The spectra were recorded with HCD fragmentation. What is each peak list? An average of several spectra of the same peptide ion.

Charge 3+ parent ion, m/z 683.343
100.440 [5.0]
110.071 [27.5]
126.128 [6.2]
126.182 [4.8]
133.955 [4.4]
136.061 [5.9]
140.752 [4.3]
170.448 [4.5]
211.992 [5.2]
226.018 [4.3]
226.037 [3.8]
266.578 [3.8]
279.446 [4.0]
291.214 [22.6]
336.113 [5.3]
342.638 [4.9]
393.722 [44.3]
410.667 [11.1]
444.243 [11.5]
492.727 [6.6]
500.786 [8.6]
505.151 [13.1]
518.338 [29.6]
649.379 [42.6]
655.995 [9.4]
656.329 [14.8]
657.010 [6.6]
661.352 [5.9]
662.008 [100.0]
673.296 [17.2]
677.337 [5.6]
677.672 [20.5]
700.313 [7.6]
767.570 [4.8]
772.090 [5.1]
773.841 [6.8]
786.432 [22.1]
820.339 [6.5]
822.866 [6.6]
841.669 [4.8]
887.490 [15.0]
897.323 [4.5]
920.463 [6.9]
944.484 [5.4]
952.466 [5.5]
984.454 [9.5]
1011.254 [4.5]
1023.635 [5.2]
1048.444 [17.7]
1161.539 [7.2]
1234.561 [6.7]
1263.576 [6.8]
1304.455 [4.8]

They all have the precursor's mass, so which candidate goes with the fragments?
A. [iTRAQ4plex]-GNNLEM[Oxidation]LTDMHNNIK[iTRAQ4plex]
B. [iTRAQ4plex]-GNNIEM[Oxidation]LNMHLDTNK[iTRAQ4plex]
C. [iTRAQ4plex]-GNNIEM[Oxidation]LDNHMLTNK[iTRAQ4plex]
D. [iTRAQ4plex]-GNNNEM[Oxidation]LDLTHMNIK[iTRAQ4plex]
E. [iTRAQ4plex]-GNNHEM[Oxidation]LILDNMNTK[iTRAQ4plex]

Which one? D, [iTRAQ4plex]-GNNNEM[Oxidation]LDLTHMNIK[iTRAQ4plex]. Matched b and y fragment ions: 3 for A, 1 for B, 4 for C, 14 for D and 1 for E.

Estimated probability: 99%
Peak annotations:
imm(H) 110.071
y_1 291.214
y_5^2+ 393.722
y_6^2+ 444.243
y_7^2+ 500.786
y_3 518.338
y_4 649.379
precursor-64^3+ 662.008
b_5 673.296
precursor-18^3+ 677.337
precursor-17^3+ 677.672
b_11^2+ 700.313
y_5 786.432
b_6 820.339
b_13^2+ 822.866
y_6 887.490
b_8-64 984.454
b_8 1048.444
b_9 1161.539